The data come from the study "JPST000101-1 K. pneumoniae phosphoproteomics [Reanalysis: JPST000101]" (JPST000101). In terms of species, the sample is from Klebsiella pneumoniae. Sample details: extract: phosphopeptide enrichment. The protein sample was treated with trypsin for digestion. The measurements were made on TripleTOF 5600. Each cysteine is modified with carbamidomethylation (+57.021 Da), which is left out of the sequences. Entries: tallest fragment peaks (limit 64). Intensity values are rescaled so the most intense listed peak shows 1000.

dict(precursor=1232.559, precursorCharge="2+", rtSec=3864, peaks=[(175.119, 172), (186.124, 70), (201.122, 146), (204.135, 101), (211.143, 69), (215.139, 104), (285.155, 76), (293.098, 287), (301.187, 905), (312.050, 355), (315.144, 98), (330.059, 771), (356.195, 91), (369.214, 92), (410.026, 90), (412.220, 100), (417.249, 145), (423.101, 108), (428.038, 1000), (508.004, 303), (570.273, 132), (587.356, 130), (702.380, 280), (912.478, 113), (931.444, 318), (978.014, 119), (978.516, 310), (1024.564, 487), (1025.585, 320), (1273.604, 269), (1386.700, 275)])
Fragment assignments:
175.119 → y1
215.139 → a2
315.144 → int(AGW)
417.249 → y3
423.101 → int(M[Oxidation]CD)
587.356 → y5
702.380 → y6
931.444 → y8
1273.604 → y11
1386.700 → y12
Peptide matches:
1. ELAGWM[Oxidation]CDVLDNINDDAVIER | 0.90
Elemental formula: C103H162N28O38S2 | Calculated mass: 2463.1046 Da | Matched intensity: 24% | Bond coverage: 7 of 20 | Source protein: Serine hydroxymethyltransferase (glyA, A6TCG5) | Neutral mass: 2463.103 Da | Order not fixed by the main ion series: E1-V9, D11-I13, N14-D15, A17-V18, I19-E20